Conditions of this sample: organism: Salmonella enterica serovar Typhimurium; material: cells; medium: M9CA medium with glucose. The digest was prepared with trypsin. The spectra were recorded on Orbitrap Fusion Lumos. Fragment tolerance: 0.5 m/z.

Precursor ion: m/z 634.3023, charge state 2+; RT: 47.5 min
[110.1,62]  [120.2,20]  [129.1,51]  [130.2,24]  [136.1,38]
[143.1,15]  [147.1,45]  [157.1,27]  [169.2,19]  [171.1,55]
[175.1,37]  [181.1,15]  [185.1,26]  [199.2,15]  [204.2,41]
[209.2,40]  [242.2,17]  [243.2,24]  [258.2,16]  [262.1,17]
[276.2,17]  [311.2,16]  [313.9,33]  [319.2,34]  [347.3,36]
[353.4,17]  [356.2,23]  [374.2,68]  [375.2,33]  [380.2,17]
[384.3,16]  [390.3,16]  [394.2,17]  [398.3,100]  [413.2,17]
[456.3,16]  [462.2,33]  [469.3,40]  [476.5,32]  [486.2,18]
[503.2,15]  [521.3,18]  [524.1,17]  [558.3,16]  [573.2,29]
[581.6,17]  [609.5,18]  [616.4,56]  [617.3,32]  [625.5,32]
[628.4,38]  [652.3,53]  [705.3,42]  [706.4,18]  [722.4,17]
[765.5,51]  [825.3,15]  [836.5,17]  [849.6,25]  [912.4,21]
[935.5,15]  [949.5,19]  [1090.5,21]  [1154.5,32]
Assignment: IGANM(ox)IW(kyn)DAEK
Confidence in the match: 0.90
Modified residues: oxidation on M5 and oxidation to kynurenine on W7
Chemical formula: C54H86N14O19S
Explained intensity: 32%
Bond coverage: 10 of 10
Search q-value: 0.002
Neutral mass: 1266.590 Da
Residues the ladder does not order: none
Peaks accounted for:
- 147.1: y1
- 276.2: y2
- 347.3: y3
- 462.2: y4
- 652.3: y5
- 765.5: y6
- 912.4: y7
- 1154.5: y10
- 171.1: b2
- 242.2: b3
- 356.2: b4
- 503.2: b5
- 616.4: b6
- 129.1: y1-H2O
- 258.2: y2-H2O
- 486.2: b5-NH3
- 143.1: a2
- 625.5: p-H2O++